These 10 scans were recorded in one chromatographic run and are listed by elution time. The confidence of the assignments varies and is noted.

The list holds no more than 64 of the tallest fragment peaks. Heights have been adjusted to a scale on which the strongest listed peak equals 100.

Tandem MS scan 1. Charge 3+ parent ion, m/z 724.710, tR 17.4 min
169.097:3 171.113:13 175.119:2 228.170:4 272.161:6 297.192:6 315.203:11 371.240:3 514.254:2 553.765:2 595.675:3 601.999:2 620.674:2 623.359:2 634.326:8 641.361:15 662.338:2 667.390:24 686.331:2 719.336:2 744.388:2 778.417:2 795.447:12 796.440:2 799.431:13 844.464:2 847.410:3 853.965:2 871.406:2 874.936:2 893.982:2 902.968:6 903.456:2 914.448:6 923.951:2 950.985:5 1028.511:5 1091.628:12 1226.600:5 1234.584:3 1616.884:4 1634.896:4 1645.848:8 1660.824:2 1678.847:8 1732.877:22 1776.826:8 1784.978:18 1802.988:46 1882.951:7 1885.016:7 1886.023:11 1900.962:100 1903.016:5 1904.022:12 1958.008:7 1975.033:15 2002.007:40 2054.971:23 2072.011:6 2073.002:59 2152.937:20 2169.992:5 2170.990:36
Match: AVTPASSAKTS[+79.9663]PAKQPAQPVR (moderate); else AVTPASSAKT[+79.9663]SPAKQPAQPVR (very weak)
Localization is not certain.
Annotated peaks, assuming the first:
169.097 3 internal PA
171.113 13 b2
175.119 2 y1
228.170 4 ?
272.161 6 b3
297.192 6 internal PAK
315.203 11 ?
371.240 3 y3
514.254 2 ?
553.765 2 ?
595.675 3 ?
601.999 2 ?
620.674 2 ?
623.359 2 ?
634.326 8 y18 3+
641.361 15 ?
662.338 2 ?
667.390 24 y6
686.331 2 ?
719.336 2 ?
744.388 2 y13 2+
778.417 2 y7-NH3
795.447 12 y7
796.440 2 ?
799.431 13 ?
844.464 2 ?
847.410 3 ?
853.965 2 ?
871.406 2 ?
874.936 2 ?
893.982 2 ?
902.968 6 ?
903.456 2 ?
914.448 6 ?
923.951 2 ?
950.985 5 y18 2+
1028.511 5 ?
1091.628 12 y10
1226.600 5 ?
1234.584 3 ?
1616.884 4 ?
1634.896 4 y16-H3PO4
1645.848 8 y15
1660.824 2 ?
1678.847 8 ?
1732.877 22 y16
1776.826 8 ?
1784.978 18 ?
1802.988 46 y18-H3PO4
1882.951 7 y18-H2O
1885.016 7 ?
1886.023 11 ?
1900.962 100 y18
1903.016 5 ?
1904.022 12 y19-H3PO4
1958.008 7 ?
1975.033 15 ?
2002.007 40 y19
2054.971 23 ?
2072.011 6 ?
2073.002 59 ?
2152.937 20 ?
2169.992 5 ?
2170.990 36 ?

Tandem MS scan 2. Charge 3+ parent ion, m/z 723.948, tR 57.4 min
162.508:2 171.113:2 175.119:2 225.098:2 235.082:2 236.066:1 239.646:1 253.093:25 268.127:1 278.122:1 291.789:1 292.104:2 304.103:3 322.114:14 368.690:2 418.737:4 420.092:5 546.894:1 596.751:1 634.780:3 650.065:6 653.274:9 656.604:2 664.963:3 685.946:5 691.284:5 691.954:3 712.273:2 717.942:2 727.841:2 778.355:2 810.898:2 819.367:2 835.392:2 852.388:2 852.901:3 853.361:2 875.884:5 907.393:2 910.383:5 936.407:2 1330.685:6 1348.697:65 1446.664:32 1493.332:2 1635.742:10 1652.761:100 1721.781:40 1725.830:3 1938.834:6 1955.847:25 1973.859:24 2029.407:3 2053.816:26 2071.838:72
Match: DHS[+79.9663]PTSVAYNS[+79.9663]DEERFR (strong); else DHS[+79.9663]PTS[+79.9663]VAYNSDEERFR (very weak)
Localization is not certain.
Annotated peaks, assuming the first:
162.508 2 ?
171.113 2 ?
175.119 2 y1
225.098 2 a2
235.082 2 b2-H2O
236.066 1 ?
239.646 1 y3 2+
253.093 25 b2
268.127 1 ?
278.122 1 ?
291.789 1 ?
292.104 2 ?
304.103 3 ?
322.114 14 b3-H3PO4
368.690 2 y5 2+
418.737 4 ?
420.092 5 b3
546.894 1 ?
596.751 1 ?
634.780 3 y10-H3PO4 2+
650.065 6 ?
653.274 9 ?
656.604 2 ?
664.963 3 ?
685.946 5 ?
691.284 5 precursor-H3PO4 3+
691.954 3 ?
712.273 2 ?
717.942 2 precursor-H2O 3+
727.841 2 y12-H3PO4 2+
778.355 2 y13-H3PO4 2+
810.898 2 ?
819.367 2 ?
835.392 2 ?
852.388 2 ?
852.901 3 ?
853.361 2 ?
875.884 5 ?
907.393 2 ?
910.383 5 y15-H3PO4 2+
936.407 2 ?
1330.685 6 ?
1348.697 65 ?
1446.664 32 ?
1493.332 2 ?
1635.742 10 ?
1652.761 100 y14-H3PO4
1721.781 40 ?
1725.830 3 ?
1938.834 6 ?
1955.847 25 ?
1973.859 24 ?
2029.407 3 ?
2053.816 26 ?
2071.838 72 ?

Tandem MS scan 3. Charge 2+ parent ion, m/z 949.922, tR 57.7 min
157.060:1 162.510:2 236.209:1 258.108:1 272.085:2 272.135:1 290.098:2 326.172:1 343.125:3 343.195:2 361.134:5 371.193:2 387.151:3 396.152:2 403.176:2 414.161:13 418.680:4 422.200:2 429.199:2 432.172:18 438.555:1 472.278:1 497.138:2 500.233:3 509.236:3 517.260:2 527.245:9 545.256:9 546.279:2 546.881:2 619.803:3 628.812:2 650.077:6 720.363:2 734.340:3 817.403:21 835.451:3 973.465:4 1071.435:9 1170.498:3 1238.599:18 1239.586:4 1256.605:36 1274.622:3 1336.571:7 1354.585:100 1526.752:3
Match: SSDAALPSVSS[+79.9663]PSSQAAEK (moderate); else SSDAALPSVS[+79.9663]SPSSQAAEK (very weak)
Localization is not certain.
Annotated peaks, assuming the first:
157.060 1 b2-H2O
162.510 2 ?
236.209 1 ?
258.108 1 internal DAA
272.085 2 b3-H2O
272.135 1 ?
290.098 2 b3
326.172 1 ?
343.125 3 b4-H2O
343.195 2 ?
361.134 5 b4
371.193 2 internal DAAL
387.151 3 ?
396.152 2 ?
403.176 2 ?
414.161 13 b5-H2O
418.680 4 ?
422.200 2 ?
429.199 2 ?
432.172 18 b5
438.555 1 ?
472.278 1 ?
497.138 2 ?
500.233 3 ?
509.236 3 ?
517.260 2 a6
527.245 9 b6-H2O
545.256 9 b6
546.279 2 ?
546.881 2 ?
619.803 3 ?
628.812 2 y13-H3PO4 2+
650.077 6 ?
720.363 2 ?
734.340 3 y14 2+
817.403 21 y8
835.451 3 ?
973.465 4 y10-H3PO4
1071.435 9 y10
1170.498 3 y11
1238.599 18 ?
1239.586 4 ?
1256.605 36 y13-H3PO4
1274.622 3 ?
1336.571 7 y13-H2O
1354.585 100 y13
1526.752 3 ?

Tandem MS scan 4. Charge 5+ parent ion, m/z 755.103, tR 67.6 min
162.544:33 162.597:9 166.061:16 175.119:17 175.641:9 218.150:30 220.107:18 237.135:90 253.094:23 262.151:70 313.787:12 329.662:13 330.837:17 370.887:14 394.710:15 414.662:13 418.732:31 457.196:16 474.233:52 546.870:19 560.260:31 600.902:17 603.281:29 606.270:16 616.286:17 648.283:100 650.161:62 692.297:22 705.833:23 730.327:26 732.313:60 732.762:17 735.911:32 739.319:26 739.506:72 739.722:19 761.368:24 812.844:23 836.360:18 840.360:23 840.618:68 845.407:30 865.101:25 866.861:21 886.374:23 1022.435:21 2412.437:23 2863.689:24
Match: VHHDAPLS[+79.9663]S[+79.9663]KEHDDGTNFDYDHDAFLGEDEAK (strong)
Annotated peaks:
162.544 33 ?
162.597 9 ?
166.061 16 ?
175.119 17 ?
175.641 9 ?
218.150 30 y2
220.107 18 ?
237.135 90 b2
253.094 23 ?
262.151 70 ?
313.787 12 ?
329.662 13 ?
330.837 17 ?
370.887 14 ?
394.710 15 ?
414.662 13 ?
418.732 31 ?
457.196 16 ?
474.233 52 ?
546.870 19 ?
560.260 31 b5
600.902 17 ?
603.281 29 ?
606.270 16 ?
616.286 17 y11 2+
648.283 100 y6
650.161 62 ?
692.297 22 ?
705.833 23 ?
730.327 26 ?
732.313 60 ?
732.762 17 ?
735.911 32 ?
739.319 26 ?
739.506 72 ?
739.722 19 ?
761.368 24 y7
812.844 23 y14 2+
836.360 18 ?
840.360 23 ?
840.618 68 ?
845.407 30 ?
865.101 25 ?
866.861 21 ?
886.374 23 y15 2+
1022.435 21 y18 2+
2412.437 23 ?
2863.689 24 ?

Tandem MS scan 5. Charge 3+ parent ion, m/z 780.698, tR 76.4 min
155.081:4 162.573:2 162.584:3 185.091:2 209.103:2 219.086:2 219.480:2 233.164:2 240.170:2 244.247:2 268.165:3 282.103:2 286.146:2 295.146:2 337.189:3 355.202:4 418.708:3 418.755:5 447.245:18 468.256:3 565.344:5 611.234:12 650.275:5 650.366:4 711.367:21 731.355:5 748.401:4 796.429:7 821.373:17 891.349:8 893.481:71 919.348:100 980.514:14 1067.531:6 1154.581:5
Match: [-17.0265]-QGGRC[+57.0215]S[+79.9663]PIPGLSSSPSGSPLHAK (strong)
Annotated peaks:
155.081 4 internal PG
162.573 2 ?
162.584 3 ?
185.091 2 internal SP
209.103 2 internal HA
219.086 2 ?
219.480 2 ?
233.164 2 ?
240.170 2 ?
244.247 2 ?
268.165 3 internal IPG
282.103 2 ?
286.146 2 ?
295.146 2 ?
337.189 3 ?
355.202 4 ?
418.708 3 ?
418.755 5 ?
447.245 18 y9 2+
468.256 3 ?
565.344 5 y5
611.234 12 b6-H3PO4
650.275 5 ?
650.366 4 ?
711.367 21 y15 2+
731.355 5 ?
748.401 4 ?
796.429 7 y8
821.373 17 b8-H3PO4
891.349 8 a8
893.481 71 y9
919.348 100 b8
980.514 14 y10
1067.531 6 ?
1154.581 5 y12

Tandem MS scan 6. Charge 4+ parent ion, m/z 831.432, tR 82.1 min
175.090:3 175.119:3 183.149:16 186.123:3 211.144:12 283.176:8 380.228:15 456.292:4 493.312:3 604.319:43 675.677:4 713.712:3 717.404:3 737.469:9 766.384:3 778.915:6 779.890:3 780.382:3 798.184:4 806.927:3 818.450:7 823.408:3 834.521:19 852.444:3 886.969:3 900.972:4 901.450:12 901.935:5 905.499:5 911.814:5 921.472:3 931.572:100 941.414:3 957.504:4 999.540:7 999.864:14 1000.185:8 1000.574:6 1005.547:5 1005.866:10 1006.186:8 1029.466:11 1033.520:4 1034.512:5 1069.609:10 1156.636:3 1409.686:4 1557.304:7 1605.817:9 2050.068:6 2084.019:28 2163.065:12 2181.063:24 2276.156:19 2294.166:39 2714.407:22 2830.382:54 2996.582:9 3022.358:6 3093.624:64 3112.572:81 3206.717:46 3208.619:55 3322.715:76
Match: LPPGKPSAGDVNRPFSPPVHSSS[+79.9663]PPPLAPLAR (weak); else LPPGKPSAGDVNRPFSPPVHS[+79.9663]SSPPPLAPLAR (very weak); else LPPGKPSAGDVNRPFSPPVHSS[+79.9663]SPPPLAPLAR (very weak)
Localization is not certain.
Annotated peaks, assuming the first:
175.090 3 ?
175.119 3 y1
183.149 16 a2
186.123 3 ?
211.144 12 b2
283.176 8 internal PGK
380.228 15 internal PPGK
456.292 4 y4
493.312 3 b5
604.319 43 ?
675.677 4 ?
713.712 3 ?
717.404 3 ?
737.469 9 y7
766.384 3 ?
778.915 6 ?
779.890 3 ?
780.382 3 ?
798.184 4 ?
806.927 3 ?
818.450 7 ?
823.408 3 ?
834.521 19 y8
852.444 3 ?
886.969 3 ?
900.972 4 ?
901.450 12 ?
901.935 5 ?
905.499 5 ?
911.814 5 ?
921.472 3 ?
931.572 100 y9
941.414 3 ?
957.504 4 b19 2+
999.540 7 ?
999.864 14 ?
1000.185 8 ?
1000.574 6 ?
1005.547 5 ?
1005.866 10 ?
1006.186 8 ?
1029.466 11 ?
1033.520 4 ?
1034.512 5 ?
1069.609 10 ?
1156.636 3 ?
1409.686 4 y13
1557.304 7 ?
1605.817 9 y15
2050.068 6 ?
2084.019 28 ?
2163.065 12 ?
2181.063 24 ?
2276.156 19 ?
2294.166 39 b23-H3PO4
2714.407 22 ?
2830.382 54 y27
2996.582 9 ?
3022.358 6 ?
3093.624 64 ?
3112.572 81 y30
3206.717 46 ?
3208.619 55 ?
3322.715 76 precursor

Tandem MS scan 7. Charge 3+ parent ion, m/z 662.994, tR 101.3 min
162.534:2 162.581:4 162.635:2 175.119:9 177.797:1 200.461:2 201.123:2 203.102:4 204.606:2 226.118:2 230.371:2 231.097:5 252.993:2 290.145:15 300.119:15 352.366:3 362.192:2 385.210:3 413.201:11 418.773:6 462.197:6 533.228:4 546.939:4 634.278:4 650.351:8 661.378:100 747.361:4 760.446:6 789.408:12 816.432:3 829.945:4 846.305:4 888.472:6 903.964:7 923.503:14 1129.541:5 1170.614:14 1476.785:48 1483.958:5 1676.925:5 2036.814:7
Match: TES[+79.9663]LPLSQQYVPFGGKR (moderate); else TESLPLS[+79.9663]QQYVPFGGKR (very weak)
Localization is not certain.
Annotated peaks, assuming the first:
162.534 2 ?
162.581 4 ?
162.635 2 ?
175.119 9 y1
177.797 1 ?
200.461 2 ?
201.123 2 internal LS
203.102 4 a2
204.606 2 ?
226.118 2 ?
230.371 2 ?
231.097 5 b2
252.993 2 ?
290.145 15 ?
300.119 15 b3-H3PO4
352.366 3 ?
362.192 2 ?
385.210 3 ?
413.201 11 b4-H3PO4
418.773 6 ?
462.197 6 ?
533.228 4 ?
546.939 4 ?
634.278 4 ?
650.351 8 ?
661.378 100 y6
747.361 4 ?
760.446 6 y7
789.408 12 ?
816.432 3 ?
829.945 4 y15-H3PO4 2+
846.305 4 ?
888.472 6 ?
903.964 7 ?
923.503 14 y8
1129.541 5 b10-H3PO4
1170.614 14 ?
1476.785 48 y13
1483.958 5 ?
1676.925 5 ?
2036.814 7 ?

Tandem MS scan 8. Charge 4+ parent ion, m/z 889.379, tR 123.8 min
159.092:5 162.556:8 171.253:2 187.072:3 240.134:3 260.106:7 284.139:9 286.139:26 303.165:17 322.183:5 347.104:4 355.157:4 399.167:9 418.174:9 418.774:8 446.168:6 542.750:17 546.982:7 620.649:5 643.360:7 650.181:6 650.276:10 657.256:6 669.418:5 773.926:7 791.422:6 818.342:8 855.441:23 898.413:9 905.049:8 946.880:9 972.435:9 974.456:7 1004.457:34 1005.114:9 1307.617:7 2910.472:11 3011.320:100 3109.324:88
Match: ADVC[+57.0215]PWDFEEVLSNPKDTPGDC[+57.0215]S[+79.9663]PDQSRPR (weak)
Annotated peaks:
159.092 5 Imm-W
162.556 8 ?
171.253 2 ?
187.072 3 b2
240.134 3 ?
260.106 7 internal VC[+57.0215]
284.139 9 internal PW
286.139 26 b3
303.165 17 ?
322.183 5 y5 2+
347.104 4 ?
355.157 4 ?
399.167 9 internal PWD
418.174 9 a4
418.774 8 ?
446.168 6 b4
542.750 17 y9-H3PO4 2+
546.982 7 ?
620.649 5 ?
643.360 7 y5
650.181 6 ?
650.276 10 ?
657.256 6 ?
669.418 5 ?
773.926 7 ?
791.422 6 ?
818.342 8 ?
855.441 23 y7
898.413 9 ?
905.049 8 ?
946.880 9 ?
972.435 9 ?
974.456 7 ?
1004.457 34 ?
1005.114 9 ?
1307.617 7 ?
2910.472 11 ?
3011.320 100 ?
3109.324 88 y26

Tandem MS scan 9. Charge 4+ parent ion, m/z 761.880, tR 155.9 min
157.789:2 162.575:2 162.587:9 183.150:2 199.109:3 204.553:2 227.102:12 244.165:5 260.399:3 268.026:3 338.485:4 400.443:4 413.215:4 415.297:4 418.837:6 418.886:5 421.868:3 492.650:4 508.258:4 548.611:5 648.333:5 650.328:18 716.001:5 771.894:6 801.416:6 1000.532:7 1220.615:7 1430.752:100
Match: QFS[+79.9663]IETLPELFTQPLGYGQSPHLHPK (very weak); else QFSIET[+79.9663]LPELFTQPLGYGQSPHLHPK (very weak)
Localization is not certain.
Annotated peaks, assuming the first:
157.789 2 ?
162.575 2 ?
162.587 9 ?
183.150 2 ?
199.109 3 internal PE-CO
204.553 2 ?
227.102 12 internal PE
244.165 5 y2
260.399 3 ?
268.026 3 ?
338.485 4 ?
400.443 4 ?
413.215 4 ?
415.297 4 ?
418.837 6 ?
418.886 5 ?
421.868 3 ?
492.650 4 ?
508.258 4 ?
548.611 5 ?
648.333 5 ?
650.328 18 ?
716.001 5 ?
771.894 6 ?
801.416 6 b7-H3PO4
1000.532 7 y9
1220.615 7 y11
1430.752 100 y13

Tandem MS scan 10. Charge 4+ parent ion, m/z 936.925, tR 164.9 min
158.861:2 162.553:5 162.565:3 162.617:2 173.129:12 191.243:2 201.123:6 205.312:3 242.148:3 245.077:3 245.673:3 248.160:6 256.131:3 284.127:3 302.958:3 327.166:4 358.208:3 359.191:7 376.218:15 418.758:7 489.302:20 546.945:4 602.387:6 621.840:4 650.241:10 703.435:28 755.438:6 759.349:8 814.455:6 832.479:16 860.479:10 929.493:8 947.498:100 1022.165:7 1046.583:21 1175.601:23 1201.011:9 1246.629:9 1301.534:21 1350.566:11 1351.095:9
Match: SLM[+15.9949]S[+79.9663]S[+79.9663]PEDLTKDFEALKAEETAEVDETLLQTK (weak); else SLM[+15.9949]SS[+79.9663]PEDLT[+79.9663]KDFEALKAEETAEVDETLLQTK (very weak); else SLM[+15.9949]SS[+79.9663]PEDLTKDFEALKAEET[+79.9663]AEVDETLLQTK (very weak); else SLM[+15.9949]S[+79.9663]SPEDLT[+79.9663]KDFEALKAEETAEVDETLLQTK (very weak)
Localization is not certain.
Annotated peaks, assuming the first:
158.861 2 ?
162.553 5 ?
162.565 3 ?
162.617 2 ?
173.129 12 a2
191.243 2 ?
201.123 6 b2
205.312 3 ?
242.148 3 internal LQ
245.077 3 internal ED
245.673 3 ?
248.160 6 y2
256.131 3 ?
284.127 3 ?
302.958 3 ?
327.166 4 ?
358.208 3 y3-H2O
359.191 7 y3-NH3
376.218 15 y3
418.758 7 ?
489.302 20 y4
546.945 4 ?
602.387 6 y5
621.840 4 ?
650.241 10 ?
703.435 28 y6
755.438 6 ?
759.349 8 ?
814.455 6 y7-H2O
832.479 16 y7
860.479 10 ?
929.493 8 y8-H2O
947.498 100 y8
1022.165 7 ?
1046.583 21 y9
1175.601 23 y10
1201.011 9 b21-H3PO4 2+
1246.629 9 y11
1301.534 21 ?
1350.566 11 ?
1351.095 9 ?

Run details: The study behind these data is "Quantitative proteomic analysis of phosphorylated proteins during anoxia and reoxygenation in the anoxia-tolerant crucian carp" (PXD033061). The sample material stems from Carassius carassius. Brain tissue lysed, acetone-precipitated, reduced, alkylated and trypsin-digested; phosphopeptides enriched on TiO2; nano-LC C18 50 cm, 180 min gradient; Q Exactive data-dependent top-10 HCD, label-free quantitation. Conditions of this sample: material: brain; extract: phosphopeptides (TiO2 enrichment). Proteins were cut into peptides with trypsin. Measured on Q Exactive.